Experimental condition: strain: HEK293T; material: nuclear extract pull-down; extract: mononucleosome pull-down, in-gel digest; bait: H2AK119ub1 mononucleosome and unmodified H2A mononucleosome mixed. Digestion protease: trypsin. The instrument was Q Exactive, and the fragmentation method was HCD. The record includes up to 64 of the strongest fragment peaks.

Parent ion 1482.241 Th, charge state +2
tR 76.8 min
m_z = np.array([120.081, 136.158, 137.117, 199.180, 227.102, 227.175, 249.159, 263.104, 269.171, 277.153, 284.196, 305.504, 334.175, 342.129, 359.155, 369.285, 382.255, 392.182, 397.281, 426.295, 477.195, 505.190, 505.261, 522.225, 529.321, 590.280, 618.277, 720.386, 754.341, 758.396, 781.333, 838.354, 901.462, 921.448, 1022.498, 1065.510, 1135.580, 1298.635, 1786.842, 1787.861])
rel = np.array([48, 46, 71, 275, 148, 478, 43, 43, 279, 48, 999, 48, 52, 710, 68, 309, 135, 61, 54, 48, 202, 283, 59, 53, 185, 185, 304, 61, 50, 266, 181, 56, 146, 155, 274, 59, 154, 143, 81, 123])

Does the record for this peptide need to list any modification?
Yes, it is modified: a heavy SILAC label on K25.

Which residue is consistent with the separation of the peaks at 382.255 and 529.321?
Observed difference: 147.066. Matching residue: phenylalanine (F). Residue mass: 147.068.

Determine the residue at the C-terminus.
K, that is, lysine.

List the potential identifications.
LLGLPEDYLYGQTTTYLTYNDFINK(+8)
Estimated confidence: 0.99

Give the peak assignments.
- 284.196: b_3
- 342.129: int(PED)
- 227.175: b_2
- 369.285: a_4
- 618.277: int(PEDYL)
- 505.190: int(PEDY)
- 269.171: y_2
- 199.180: a_2
- 1022.498: y_8
- 758.396: y_6
- 529.321: y_4
- 781.333: int(PEDYLY)
- 921.448: y_7
- 1135.580: y_9
- 227.102: int(PE)
- 901.462: b_8
- 1298.635: y_10
- 382.255: y_3
- 1786.842: y_15
- 137.117: y_1-H2O
- 392.182: int(DYL)
- 720.386: b_7-H2O
- 397.281: b_4
- 334.175: int(LYG)
- 277.153: int(YL)
- 120.081: F immonium
- 263.104: int(DF)
- 249.159: int(YL-CO)

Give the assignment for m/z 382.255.
The ion y_3 gives the peak at m/z 382.255; it corresponds to the last 3 residues (INK), charge 1+.

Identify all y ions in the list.
y2, y3, y4, y6, y7, y8, y9, y10 and y15.

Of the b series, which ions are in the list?
b2, b3, b4 and b8.

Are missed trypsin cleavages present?
Missed sites: 0.